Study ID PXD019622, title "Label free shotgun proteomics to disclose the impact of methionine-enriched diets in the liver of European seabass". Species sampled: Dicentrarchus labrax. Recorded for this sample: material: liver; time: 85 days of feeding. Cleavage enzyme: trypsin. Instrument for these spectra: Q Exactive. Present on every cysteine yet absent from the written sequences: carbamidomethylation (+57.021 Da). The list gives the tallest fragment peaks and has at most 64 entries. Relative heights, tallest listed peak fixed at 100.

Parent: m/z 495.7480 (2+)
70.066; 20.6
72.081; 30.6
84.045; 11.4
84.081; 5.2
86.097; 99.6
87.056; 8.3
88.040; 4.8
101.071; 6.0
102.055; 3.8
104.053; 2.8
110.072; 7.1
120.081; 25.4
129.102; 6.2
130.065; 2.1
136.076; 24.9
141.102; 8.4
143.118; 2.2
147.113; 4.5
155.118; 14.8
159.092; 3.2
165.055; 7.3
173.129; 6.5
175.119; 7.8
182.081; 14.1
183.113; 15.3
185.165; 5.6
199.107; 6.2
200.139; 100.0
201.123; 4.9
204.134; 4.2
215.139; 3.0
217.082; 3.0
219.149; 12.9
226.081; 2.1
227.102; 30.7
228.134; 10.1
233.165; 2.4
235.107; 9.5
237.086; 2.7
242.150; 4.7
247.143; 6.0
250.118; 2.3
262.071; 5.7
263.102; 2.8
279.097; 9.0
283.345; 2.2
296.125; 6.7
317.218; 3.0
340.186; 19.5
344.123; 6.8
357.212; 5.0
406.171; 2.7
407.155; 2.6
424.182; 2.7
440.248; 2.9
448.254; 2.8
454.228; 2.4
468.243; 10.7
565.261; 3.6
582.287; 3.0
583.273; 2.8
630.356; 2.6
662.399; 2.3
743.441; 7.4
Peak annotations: 200.14 a2 | 86.10 imm L/I | 227.10 int(PE) | 136.08 imm Y | 70.07 imm P | 340.19 int(IPE) | 182.08 y1 | 84.05 imm E-H2O | 468.24 int(PELQ) | 228.13 b2 | 279.10 y2-NH3 | 87.06 a1 | 296.13 y2 | 199.11 int(PE-CO) | 101.07 imm Q | 242.15 int(LQ) | 102.06 imm E | 582.29 int(PELQN) | 406.17 y3-H2O | 424.18 y3 | 407.16 y3-NH3 | 454.23 b4
Rank 1: NIPELQNY (95%)
PTMs: none
Molecular formula: C44H67N11O15
Calculated mass: 989.4818 Da
Precursor error: -0.4 ppm
Matched intensity: 60%
Backbone bonds with an ion: 5 of 7
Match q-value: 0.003